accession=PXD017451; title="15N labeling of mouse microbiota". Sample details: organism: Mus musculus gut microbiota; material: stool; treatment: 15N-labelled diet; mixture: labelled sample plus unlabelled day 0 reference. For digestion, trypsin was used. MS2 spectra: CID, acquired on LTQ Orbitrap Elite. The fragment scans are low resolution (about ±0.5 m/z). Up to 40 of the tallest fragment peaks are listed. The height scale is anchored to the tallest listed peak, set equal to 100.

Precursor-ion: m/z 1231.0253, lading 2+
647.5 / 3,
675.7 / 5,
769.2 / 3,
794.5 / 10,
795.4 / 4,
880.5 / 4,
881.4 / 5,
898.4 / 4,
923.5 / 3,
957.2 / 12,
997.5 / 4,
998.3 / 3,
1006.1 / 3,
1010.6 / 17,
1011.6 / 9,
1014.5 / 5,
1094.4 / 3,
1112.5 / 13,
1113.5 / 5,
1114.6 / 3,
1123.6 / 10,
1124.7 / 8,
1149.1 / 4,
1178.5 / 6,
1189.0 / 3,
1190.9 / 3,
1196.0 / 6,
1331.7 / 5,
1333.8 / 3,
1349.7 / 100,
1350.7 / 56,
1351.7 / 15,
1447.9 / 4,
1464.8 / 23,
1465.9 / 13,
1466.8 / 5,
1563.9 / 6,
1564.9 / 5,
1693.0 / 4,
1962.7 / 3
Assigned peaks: 647.5: y5; 675.7: y11++; 769.2: b7; 794.5: y6; 795.4: y6 13C; 880.5: b8-H2O; 881.4: b8-NH3; 898.4: b8; 923.5: y7; 957.2: y16++; 997.5: b9; 998.3: b9 13C; 1010.6: y8; 1011.6: y8 13C; 1014.5: y17++; 1094.4: b10-H2O; 1112.5: b10; 1113.5: b10 13C; 1123.6: y9; 1124.7: y9 13C; 1331.7: y11-H2O; 1349.7: y11; 1350.7: y11 13C; 1464.8: y12; 1465.9: y12 13C; 1563.9: y13; 1564.9: y13 13C
Peptide: AC[+57.0215]SDN[+0.9840]GYEVDPEISEFFSTHR
Match probability: 0.85
Not ruled out: nothing close
PTMs: carbamidomethylation on C2 and deamidation on N5 | Error: +7.5 ppm | Intensity explained: 85% | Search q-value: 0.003 | Observed mass: 2460.036 Da | Stretches of unproven order: A1-D4, G6-Y7, P11-E12, F17-R21